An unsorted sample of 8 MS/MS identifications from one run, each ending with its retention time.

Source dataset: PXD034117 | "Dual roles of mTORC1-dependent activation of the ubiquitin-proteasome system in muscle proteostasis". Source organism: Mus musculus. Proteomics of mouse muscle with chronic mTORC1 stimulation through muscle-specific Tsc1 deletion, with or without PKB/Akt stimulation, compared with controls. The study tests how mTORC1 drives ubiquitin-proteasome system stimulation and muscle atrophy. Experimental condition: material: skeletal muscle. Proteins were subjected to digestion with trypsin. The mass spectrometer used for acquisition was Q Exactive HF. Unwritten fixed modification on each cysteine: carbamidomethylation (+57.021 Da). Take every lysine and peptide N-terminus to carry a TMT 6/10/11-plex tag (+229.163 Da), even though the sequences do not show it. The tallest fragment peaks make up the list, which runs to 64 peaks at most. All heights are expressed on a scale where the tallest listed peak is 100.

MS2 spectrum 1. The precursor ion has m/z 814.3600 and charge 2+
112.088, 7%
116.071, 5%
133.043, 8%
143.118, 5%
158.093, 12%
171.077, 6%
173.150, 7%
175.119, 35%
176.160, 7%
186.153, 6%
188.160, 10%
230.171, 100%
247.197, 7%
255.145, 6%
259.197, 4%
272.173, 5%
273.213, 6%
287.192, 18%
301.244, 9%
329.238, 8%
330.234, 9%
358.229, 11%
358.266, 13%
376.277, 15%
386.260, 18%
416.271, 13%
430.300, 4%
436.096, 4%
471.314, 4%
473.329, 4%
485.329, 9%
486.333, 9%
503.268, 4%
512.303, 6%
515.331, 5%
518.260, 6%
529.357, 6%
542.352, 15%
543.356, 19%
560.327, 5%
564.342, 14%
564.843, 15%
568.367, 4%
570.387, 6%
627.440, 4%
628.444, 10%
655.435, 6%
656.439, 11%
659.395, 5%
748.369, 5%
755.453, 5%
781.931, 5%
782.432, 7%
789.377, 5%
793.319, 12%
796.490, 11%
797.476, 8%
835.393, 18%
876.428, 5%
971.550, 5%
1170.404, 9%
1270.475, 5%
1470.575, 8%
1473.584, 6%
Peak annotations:
  112.088 Imm-R-NH3
  133.043 Imm-C(cam)
  158.093 y1-NH3
  175.119 y1
  230.171 cleaved tag
  330.234 a1
  358.229 b1
  515.331 y5
  518.260 b2
  793.319 b4
  835.393 y7
  1170.404 b7
  1270.475 y10
Rank 1: QCCDCCGLGLR [very strong]
Elution time: 31.4 minutes

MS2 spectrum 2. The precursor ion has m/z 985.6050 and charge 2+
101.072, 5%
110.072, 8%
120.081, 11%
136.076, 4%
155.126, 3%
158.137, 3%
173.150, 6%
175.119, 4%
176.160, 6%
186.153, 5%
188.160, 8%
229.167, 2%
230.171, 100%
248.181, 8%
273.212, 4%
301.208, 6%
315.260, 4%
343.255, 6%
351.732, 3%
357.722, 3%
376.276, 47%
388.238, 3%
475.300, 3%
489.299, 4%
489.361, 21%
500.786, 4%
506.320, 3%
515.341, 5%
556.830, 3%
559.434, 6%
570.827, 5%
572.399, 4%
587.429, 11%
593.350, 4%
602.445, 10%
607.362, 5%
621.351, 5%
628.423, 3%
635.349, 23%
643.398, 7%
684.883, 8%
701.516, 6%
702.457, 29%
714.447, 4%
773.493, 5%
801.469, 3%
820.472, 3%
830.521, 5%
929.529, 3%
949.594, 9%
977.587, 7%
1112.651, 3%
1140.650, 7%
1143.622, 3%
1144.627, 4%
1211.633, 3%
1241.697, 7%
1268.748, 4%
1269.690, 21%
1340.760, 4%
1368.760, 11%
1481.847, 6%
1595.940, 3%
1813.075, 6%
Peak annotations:
  120.081 Imm-F
  136.076 Imm-Y
  230.171 cleaved tag
  376.276 y1
  489.299 b5^2
  489.361 y2
  559.434 a1
  570.827 b6^2
  587.429 b1
  602.445 y3
  635.349 b7^2
  684.883 b8^2
  701.516 y4
  702.457 b2
  773.493 b3
  830.521 b4
  949.594 a5
  977.587 b5
  1112.651 a6
  1140.650 b6
  1241.697 a7
  1268.748 y9
  1269.690 b7
  1340.760 a8
  1368.760 b8
  1481.847 b9
Rank 1: KDAGFYEVILK [very strong]
Elution time: 65.1 minutes

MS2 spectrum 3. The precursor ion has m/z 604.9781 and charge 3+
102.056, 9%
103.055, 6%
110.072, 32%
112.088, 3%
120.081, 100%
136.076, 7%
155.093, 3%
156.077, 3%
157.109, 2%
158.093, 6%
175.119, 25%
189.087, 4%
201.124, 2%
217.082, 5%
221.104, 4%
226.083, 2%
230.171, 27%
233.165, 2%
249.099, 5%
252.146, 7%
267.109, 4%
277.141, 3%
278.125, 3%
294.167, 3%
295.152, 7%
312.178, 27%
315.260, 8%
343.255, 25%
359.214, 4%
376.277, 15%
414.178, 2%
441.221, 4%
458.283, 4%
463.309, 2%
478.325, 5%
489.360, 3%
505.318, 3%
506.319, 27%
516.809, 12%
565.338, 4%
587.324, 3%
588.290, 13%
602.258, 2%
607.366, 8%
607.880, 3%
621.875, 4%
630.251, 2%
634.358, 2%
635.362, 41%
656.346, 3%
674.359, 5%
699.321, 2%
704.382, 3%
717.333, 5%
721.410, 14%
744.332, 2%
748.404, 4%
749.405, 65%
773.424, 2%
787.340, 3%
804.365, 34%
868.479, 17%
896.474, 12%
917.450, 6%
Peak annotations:
  102.056 Imm-E
  110.072 Imm-H
  112.088 Imm-R-NH3
  120.081 Imm-F
  136.076 Imm-Y
  157.109 y1-H2O
  158.093 y1-NH3
  175.119 y1
  189.087 internal SE-CO
  201.124 internal IS
  217.082 internal SE
  230.171 cleaved tag
  249.099 internal EH-H2O
  267.109 internal EH
  294.167 y2-H2O
  295.152 y2-NH3
  312.178 y2
  315.260 a1
  343.255 b1
  414.178 internal FEH
  441.221 y3
  478.325 a2
  506.319 b2
  588.290 y4
  607.366 a3
  635.362 b3
  699.321 y5-H2O
  717.333 y5
  721.410 a4
  749.405 b4
  787.340 y6-NH3
  804.365 y6
  868.479 a5
  896.474 b5
  917.450 y7
Rank 1: LYENFISEFEHR [very strong]
Elution time: 79.1 minutes

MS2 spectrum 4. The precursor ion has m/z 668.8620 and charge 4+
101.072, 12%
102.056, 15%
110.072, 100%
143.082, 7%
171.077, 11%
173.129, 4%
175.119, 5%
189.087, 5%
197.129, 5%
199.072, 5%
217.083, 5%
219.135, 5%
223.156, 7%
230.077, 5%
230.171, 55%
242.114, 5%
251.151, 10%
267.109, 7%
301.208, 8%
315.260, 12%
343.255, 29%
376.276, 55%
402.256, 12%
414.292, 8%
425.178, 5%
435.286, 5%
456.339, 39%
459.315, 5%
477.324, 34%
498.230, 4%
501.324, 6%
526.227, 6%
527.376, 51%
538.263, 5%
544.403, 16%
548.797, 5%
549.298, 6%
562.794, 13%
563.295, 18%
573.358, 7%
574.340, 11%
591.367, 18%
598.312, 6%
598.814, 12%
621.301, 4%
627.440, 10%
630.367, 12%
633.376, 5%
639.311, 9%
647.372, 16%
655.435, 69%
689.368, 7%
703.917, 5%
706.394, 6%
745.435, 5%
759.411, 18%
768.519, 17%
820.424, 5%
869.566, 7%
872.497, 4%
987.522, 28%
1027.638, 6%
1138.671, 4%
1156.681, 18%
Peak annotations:
  101.072 Imm-Q
  102.056 Imm-E
  110.072 Imm-H
  189.087 internal ES-CO
  199.072 internal ES-H2O
  217.083 internal ES
  223.156 internal HL-CO
  230.077 internal ND
  230.171 cleaved tag
  251.151 internal HL
  267.109 internal EH
  315.260 a1
  343.255 b1
  376.276 y1
  425.178 internal GTEH
  456.339 b2
  459.315 y2-H2O
  477.324 y2
  527.376 b3
  573.358 y3-H2O
  574.340 y3-NH3
  591.367 y3
  627.440 a4
  647.372 b10^2
  655.435 b4
  689.368 y4-NH3
  703.917 b11^2
  706.394 y4
  745.435 b12-H2O^2
  768.519 b5
  869.566 b6
  1027.638 b8
  1138.671 b9-H2O
  1156.681 b9
Rank 1: ILAQITGTEHLTESENDNTK [very strong]
Probable co-eluting peptide: AISEELDHALNDM[Oxidation]TSI (3+), giving y2 219.135, b2 414.292, b3 501.324, b4 630.367, b5 759.411, b6 872.497, b7 987.522
Elution time: 61.9 minutes

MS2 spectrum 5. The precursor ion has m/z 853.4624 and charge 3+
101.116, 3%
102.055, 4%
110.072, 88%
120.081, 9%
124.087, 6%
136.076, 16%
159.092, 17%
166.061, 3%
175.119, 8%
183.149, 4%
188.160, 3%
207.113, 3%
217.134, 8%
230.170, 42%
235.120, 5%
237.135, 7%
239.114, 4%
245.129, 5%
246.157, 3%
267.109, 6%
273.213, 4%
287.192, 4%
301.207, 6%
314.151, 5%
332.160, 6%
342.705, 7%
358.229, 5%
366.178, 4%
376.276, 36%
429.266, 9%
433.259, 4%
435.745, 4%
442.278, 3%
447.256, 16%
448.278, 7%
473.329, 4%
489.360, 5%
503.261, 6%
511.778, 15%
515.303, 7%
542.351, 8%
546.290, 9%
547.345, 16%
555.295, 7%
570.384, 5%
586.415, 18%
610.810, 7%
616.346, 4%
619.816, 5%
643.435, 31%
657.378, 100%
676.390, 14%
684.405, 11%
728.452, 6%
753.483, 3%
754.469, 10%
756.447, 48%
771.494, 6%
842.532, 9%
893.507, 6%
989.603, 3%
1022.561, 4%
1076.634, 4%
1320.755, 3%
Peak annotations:
  102.055 Imm-E
  110.072 Imm-H
  120.081 Imm-F
  217.134 internal PF-CO
  230.170 cleaved tag
  237.135 internal VH
  239.114 internal HE-CO
  245.129 internal PF
  267.109 internal HE
  287.192 b1
  314.151 internal PFS-H2O
  332.160 internal PFS
  358.229 b2
  366.178 internal VHE
  376.276 y1
  429.266 b3
  447.256 b7^2
  489.360 y2
  511.778 b8^2
  542.351 b4
  546.290 b9-H2O^2
  555.295 b9^2
  586.415 y3
  610.810 b10-H2O^2
  619.816 b10^2
  643.435 y4
  657.378 b5
  728.452 a6
  754.469 y5-NH3
  756.447 b6
  771.494 y5
  842.532 y6
  893.507 b7
  989.603 y7
  1076.634 y8
  1320.755 y10
Rank 1: GAALDVHESEPFSFAQGPLK [very strong]
Elution time: 66.2 minutes

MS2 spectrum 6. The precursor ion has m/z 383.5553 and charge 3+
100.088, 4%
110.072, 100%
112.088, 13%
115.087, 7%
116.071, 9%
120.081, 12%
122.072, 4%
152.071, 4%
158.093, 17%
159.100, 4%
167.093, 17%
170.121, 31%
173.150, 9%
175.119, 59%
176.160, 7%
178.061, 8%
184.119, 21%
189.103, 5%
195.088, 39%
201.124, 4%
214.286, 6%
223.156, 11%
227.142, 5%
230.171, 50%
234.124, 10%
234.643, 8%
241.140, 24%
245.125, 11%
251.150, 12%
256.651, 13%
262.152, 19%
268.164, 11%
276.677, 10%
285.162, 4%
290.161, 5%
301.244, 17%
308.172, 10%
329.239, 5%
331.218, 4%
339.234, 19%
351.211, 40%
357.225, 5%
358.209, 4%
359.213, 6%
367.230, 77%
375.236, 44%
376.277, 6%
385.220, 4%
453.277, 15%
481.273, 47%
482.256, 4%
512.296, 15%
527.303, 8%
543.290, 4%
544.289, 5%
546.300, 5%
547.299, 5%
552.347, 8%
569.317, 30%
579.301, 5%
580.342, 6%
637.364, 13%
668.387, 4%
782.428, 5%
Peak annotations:
  110.072 Imm-H
  112.088 Imm-R-NH3
  158.093 y1-NH3
  167.093 internal GH-CO
  175.119 y1
  184.119 b1^2
  195.088 internal GH
  201.124 internal LS
  223.156 internal HL-CO
  230.171 cleaved tag
  241.140 b2^2
  245.125 y2-NH3
  251.150 internal HL
  256.651 y4^2
  262.152 y2
  285.162 y5^2
  308.172 internal GHL
  339.234 a1
  357.225 y3-H2O
  358.209 y3-NH3
  367.230 b1
  375.236 y3
  453.277 a2
  481.273 b2
  512.296 y4
  552.347 a3
  569.317 y5
  580.342 b3
  637.364 b4
  668.387 y6
  782.428 y7
Rank 1: HNVGHLSR [very strong]
Elution time: 16.2 minutes

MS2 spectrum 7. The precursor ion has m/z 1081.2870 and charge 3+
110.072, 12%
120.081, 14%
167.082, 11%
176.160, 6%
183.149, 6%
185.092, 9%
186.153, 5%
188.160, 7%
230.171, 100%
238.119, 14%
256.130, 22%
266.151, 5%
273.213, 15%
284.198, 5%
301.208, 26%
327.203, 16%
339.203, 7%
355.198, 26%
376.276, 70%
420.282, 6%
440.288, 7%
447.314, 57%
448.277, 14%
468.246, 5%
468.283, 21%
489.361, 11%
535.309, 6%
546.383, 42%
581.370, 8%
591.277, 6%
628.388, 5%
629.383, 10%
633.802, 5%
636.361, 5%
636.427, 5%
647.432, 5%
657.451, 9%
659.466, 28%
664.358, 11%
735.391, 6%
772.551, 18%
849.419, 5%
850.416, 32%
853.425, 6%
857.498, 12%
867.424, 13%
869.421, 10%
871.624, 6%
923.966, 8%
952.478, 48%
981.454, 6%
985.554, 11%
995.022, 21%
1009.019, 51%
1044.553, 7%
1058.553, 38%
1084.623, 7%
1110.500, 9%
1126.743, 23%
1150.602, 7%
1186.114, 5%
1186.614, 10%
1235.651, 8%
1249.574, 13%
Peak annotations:
  120.081 Imm-F
  167.082 internal PS-H2O
  185.092 internal PS
  230.171 cleaved tag
  238.119 internal PSA-H2O
  256.130 internal PSA
  273.213 a1
  284.198 internal LGL
  301.208 b1
  339.203 internal PLQ
  355.198 internal VPSA
  376.276 y1
  420.282 a2
  447.314 y2
  448.277 b2
  468.246 internal PLQE
  468.283 internal PSAVL
  535.309 b3
  546.383 y3
  581.370 internal PSAVLI
  633.802 b9^2
  636.361 a4
  659.466 y4
  664.358 b4
  735.391 b5
  772.551 y5
  850.416 b6
  867.424 b13^2
  871.624 y6
  923.966 b14^2
  952.478 b15^2
  981.454 b7
  1009.019 b16^2
  1058.553 b17^2
  1110.500 b8
  1126.743 y9
  1150.602 b19^2
  1186.114 b20^2
  1186.614 b20^2 13C
  1235.651 b21^2
  1249.574 b9-NH3
Rank 1: AFSEADMERPLQELGLVPSAVLIVAK [very strong]
Elution time: 94.5 minutes

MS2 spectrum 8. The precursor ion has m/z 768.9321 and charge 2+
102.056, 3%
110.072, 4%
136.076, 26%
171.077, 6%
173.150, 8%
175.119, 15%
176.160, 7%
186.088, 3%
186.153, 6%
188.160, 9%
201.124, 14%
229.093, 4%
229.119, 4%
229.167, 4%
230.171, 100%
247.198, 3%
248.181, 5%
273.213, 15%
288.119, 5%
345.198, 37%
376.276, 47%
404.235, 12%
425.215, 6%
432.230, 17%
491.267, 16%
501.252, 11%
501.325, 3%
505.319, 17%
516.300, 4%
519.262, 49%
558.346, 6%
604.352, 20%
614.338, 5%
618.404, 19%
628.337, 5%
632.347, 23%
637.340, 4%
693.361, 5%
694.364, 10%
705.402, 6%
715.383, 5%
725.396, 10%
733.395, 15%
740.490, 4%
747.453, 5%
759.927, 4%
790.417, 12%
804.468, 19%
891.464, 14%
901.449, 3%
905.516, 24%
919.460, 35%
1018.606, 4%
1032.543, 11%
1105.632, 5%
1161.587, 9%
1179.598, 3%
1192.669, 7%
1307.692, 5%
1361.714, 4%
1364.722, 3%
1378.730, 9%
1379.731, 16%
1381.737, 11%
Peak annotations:
  102.056 Imm-E
  201.124 internal SI
  230.171 cleaved tag
  288.119 internal TGE
  345.198 b1
  376.276 y1
  404.235 a2
  432.230 b2
  491.267 a3
  501.252 b3-H2O
  505.319 y2
  519.262 b3
  604.352 a4
  614.338 b4-H2O
  618.404 y3
  632.347 b4
  705.402 a5
  715.383 b5-H2O
  733.395 b5
  747.453 y4
  759.927 precursor-H2O^2
  790.417 b6
  804.468 y5
  891.464 a7
  901.449 b7-H2O
  905.516 y6
  919.460 b7
  1018.606 y7
  1032.543 b8
  1105.632 y8
  1161.587 b9
  1192.669 y9
Rank 1: DSSITGELEK [very strong]
Elution time: 47.8 minutes